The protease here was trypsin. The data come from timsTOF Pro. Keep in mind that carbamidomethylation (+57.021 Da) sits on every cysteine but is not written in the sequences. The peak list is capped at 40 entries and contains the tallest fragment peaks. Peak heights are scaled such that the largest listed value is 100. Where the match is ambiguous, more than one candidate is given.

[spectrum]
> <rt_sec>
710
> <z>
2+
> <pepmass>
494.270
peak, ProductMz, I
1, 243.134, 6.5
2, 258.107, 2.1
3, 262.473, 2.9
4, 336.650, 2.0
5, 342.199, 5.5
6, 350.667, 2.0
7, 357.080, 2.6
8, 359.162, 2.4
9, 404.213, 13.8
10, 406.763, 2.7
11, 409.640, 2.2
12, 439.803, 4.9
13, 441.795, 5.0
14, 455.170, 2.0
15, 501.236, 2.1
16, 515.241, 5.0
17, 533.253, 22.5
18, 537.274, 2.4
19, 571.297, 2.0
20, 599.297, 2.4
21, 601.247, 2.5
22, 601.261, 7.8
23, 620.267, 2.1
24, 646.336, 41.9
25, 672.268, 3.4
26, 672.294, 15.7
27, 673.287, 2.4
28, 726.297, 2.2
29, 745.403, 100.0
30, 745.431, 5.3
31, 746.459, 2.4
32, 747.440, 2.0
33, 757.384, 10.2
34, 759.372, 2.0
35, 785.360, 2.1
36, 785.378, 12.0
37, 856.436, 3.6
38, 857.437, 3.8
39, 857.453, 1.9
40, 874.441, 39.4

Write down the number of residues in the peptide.
It has 9 residues.

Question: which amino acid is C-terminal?
K (lysine).

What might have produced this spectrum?
IEVIEGEAK - 99%

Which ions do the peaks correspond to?
243.134 b2; 258.107 GEA internal; 342.199 b3; 404.213 y4; 515.241 y5-18; 533.253 y5; 646.336 y6; 745.403 y7; 856.436 y8-18; 857.437 y8-17; 874.441 y8